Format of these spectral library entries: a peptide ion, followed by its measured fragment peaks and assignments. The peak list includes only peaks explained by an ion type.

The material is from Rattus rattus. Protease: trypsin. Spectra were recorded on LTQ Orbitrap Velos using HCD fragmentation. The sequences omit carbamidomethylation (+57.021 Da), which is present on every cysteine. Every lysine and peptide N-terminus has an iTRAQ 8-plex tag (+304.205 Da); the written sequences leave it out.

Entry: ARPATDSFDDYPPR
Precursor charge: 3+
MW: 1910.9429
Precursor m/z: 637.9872
112.087 9 = Imm-R-NH3 / 136.076 45 = Imm-Y
141.101 7 = int PA-CO / 157.108 3 = y1-H2O
158.092 6 = y1-NH3 / 169.097 7 = int PA
175.119 32 = y1 / 195.112 4 = int PP
207.113 7 = int SF-CO / 233.128 10 = int YP-CO
235.107 4 = int SF / 252.136 2 = int PAT-H2O
254.160 2 = y2-H2O / 255.145 26 = y2-NH3
261.123 9 = int YP / 263.103 2 = int FD
266.678 5 = b2(2+) / 270.145 3 = int PAT
272.172 15 = y2 / 305.210 4 = whole tag
306.690 8 = b3-NH3(2+) / 350.135 2 = int DSF
351.214 4 = y3-H2O / 352.198 39 = y3-NH3
369.224 28 = y3 / 376.247 15 = b1
378.131 3 = int FDD / 385.172 6 = int PATD
401.249 2 = b5(2+) / 449.751 2 = b6-H2O(2+)
458.759 37 = b6(2+) / 493.271 5 = b7-H2O(2+)
502.275 14 = b7(2+) / 515.320 28 = b2-NH3
532.288 100 = y4 / 575.811 4 = b8(2+)
633.323 17 = b9(2+) / 647.315 11 = y5
690.837 25 = b10(2+) / 762.341 5 = y6
909.409 2 = y7 / 916.516 11 = b6
985.531 3 = b7-H2O / 996.441 7 = y8
1003.544 3 = b7
Estimated confidence: 99%

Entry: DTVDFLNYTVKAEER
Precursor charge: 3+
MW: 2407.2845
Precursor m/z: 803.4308
102.055 3 = Imm-E / 112.087 4 = Imm-R-NH3
136.076 30 = Imm-Y / 158.092 6 = y1-NH3
173.129 10 = int TV-CO / 175.119 36 = y1
183.112 3 = int TV-H2O / 201.125 4 = int TV
215.103 5 = int VD / 228.135 4 = int LN
233.165 4 = int FL-CO / 235.108 8 = int DF-CO
250.119 5 = int NY-CO / 261.162 3 = int FL
263.103 7 = int DF / 278.113 4 = int NY
286.153 3 = y2-H2O / 287.135 5 = y2-NH3
298.139 5 = int TVD-H2O / 304.162 34 = y2
305.210 8 = whole tag / 316.150 9 = int TVD
415.198 3 = y3-H2O / 420.237 72 = b1
433.205 6 = y3 / 493.288 5 = a2
503.274 14 = b2-H2O / 504.240 15 = y4
521.284 29 = b2 / 592.356 5 = a3
602.340 4 = b3-H2O / 620.355 13 = b3
717.368 6 = b4-H2O / 735.380 100 = b4
854.453 11 = a5 / 882.449 29 = b5
919.514 3 = y5-NH3 / 936.534 8 = y5
937.550 3 = y5 M+1 / 995.531 9 = b6
1035.614 8 = y6 / 1109.568 8 = b7
1136.649 7 = y7 / 1299.723 3 = y8
1413.753 6 = y9
Estimated confidence: 99%

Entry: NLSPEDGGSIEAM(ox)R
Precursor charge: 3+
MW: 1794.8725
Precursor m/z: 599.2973
102.055 2 = Imm-E / 112.087 1 = Imm-R-NH3
145.061 2 = int GS / 157.097 4 = int SP-CO
158.092 5 = y1-NH3 / 173.056 3 = int DG
173.129 6 = int LS-CO / 175.119 17 = y1
183.113 2 = int LS-H2O / 185.092 2 = int SP
199.108 22 = int PE-CO / 201.124 2 = int LS
215.138 1 = int IE-CO / 227.103 14 = int PE
230.077 2 = int DGG / 243.134 2 = int IE
258.157 2 = y2-CH4SO / 305.209 4 = whole tag
314.133 1 = int SPE / 317.109 2 = int DGGS
329.193 18 = y3-CH4SO / 342.130 13 = int PED
391.257 6 = a1 / 393.191 6 = y3
399.151 2 = int PEDG / 419.252 100 = b1
458.236 25 = y4-CH4SO / 504.341 20 = a2
522.234 11 = y4 / 532.336 31 = b2
543.205 1 = int PEDGGS / 571.320 10 = y5-CH4SO
591.373 8 = a3 / 601.358 23 = b3-H2O
619.369 20 = b3 / 635.317 3 = y5
658.351 8 = y6-CH4SO / 715.373 8 = y7-CH4SO
772.395 26 = y8-CH4SO / 836.394 2 = y8
845.469 2 = b5 / 887.422 18 = y9-CH4SO
951.417 2 = y9 / 1016.465 7 = y10-CH4SO
1113.517 5 = y11-CH4SO
Estimated confidence: 99%

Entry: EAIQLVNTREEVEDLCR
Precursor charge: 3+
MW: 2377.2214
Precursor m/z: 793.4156
101.071 15 = Imm-Q / 102.055 5 = Imm-E
112.087 11 = Imm-R-NH3 / 133.043 14 = Imm-C(cam)
157.134 7 = int AI-CO / 158.093 16 = y1-NH3
175.119 68 = y1 / 185.129 4 = int AI
201.124 4 = int EV-CO / 214.119 3 = int VN
214.156 6 = int IQ-CO / 216.098 4 = int NT
229.118 3 = int EV / 242.150 19 = int IQ
259.097 3 = int EE / 274.123 7 = int LC
305.210 3 = whole tag / 313.188 14 = int AIQ
318.124 29 = y2-NH3 / 335.151 13 = y2
344.144 4 = int VED / 355.236 3 = int IQL
372.200 5 = int NTR / 406.258 9 = a1
431.208 8 = y3-NH3 / 434.254 62 = b1
448.235 100 = y3 / 477.294 8 = a2
505.290 62 = b2 / 546.234 4 = y4-NH3
563.261 18 = y4 / 590.381 6 = a3
618.376 32 = b3 / 653.810 4 = y10(2+)
692.304 8 = y5 / 718.442 4 = a4
746.434 32 = b4 / 791.371 12 = y6
816.906 3 = y13(2+) / 859.512 9 = b5
880.948 3 = y14(2+) / 920.418 10 = y7
958.589 3 = b6 / 966.001 6 = b14(2+)
972.996 9 = y16(2+) / 1031.447 4 = y8-H2O
1049.458 10 = y8 / 1403.620 4 = y11-NH3
Estimated confidence: 99%

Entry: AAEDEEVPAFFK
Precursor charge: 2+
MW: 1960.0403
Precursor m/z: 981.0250
102.055 11 = Imm-E / 298.104 4 = int AED-H2O
305.209 14 = whole tag / 316.115 9 = int AED
316.168 15 = int PAF / 317.166 3 = int PAF M+1
348.252 13 = a1 / 356.111 8 = int EDE-H2O
374.120 9 = int EDE / 376.247 100 = b1
419.290 7 = a2 / 447.285 23 = b2
451.317 9 = y1 / 548.332 6 = a3
576.326 16 = b3 / 691.353 37 = b4
792.400 5 = a5 / 820.395 16 = b5
921.446 4 = a6 / 949.440 10 = b6
Estimated confidence: 99%